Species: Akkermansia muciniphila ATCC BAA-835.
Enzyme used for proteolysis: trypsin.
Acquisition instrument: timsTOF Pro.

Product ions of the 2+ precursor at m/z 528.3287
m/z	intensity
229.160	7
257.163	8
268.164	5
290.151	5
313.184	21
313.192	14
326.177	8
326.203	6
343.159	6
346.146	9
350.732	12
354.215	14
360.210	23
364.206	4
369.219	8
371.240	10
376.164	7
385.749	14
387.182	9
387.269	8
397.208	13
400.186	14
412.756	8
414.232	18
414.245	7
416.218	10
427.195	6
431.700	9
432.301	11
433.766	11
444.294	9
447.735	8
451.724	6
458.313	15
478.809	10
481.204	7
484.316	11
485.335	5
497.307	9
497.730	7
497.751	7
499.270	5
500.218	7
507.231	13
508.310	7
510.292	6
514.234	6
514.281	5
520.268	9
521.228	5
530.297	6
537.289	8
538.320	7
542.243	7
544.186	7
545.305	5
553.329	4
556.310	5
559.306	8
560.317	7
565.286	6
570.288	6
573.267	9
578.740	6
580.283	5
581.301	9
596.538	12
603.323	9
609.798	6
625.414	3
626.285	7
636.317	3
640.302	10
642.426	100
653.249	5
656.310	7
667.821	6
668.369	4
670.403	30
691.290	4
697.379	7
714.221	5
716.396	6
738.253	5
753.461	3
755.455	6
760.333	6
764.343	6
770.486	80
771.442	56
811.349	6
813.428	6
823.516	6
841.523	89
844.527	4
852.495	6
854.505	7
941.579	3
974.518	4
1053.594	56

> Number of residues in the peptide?
10 residues in total.

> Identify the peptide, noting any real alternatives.
1. TLAQIAALVR (0.99)

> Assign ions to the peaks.
642.426 -> y6; 841.523 -> y8; 770.486 -> y7; 313.184 -> int(LAQ); 414.232 -> b4; 458.313 -> y4; 385.749 -> y7++; 397.208 -> b4-NH3; 412.756 -> y8-NH3++; 257.163 -> y2-NH3; 387.269 -> y3; 510.292 -> b5-NH3; 268.164 -> b3-H2O; 753.461 -> y7-NH3

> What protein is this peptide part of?
DUF4391 domain-containing protein (Amuc_1520, B2ULF4), residues 166 to 175.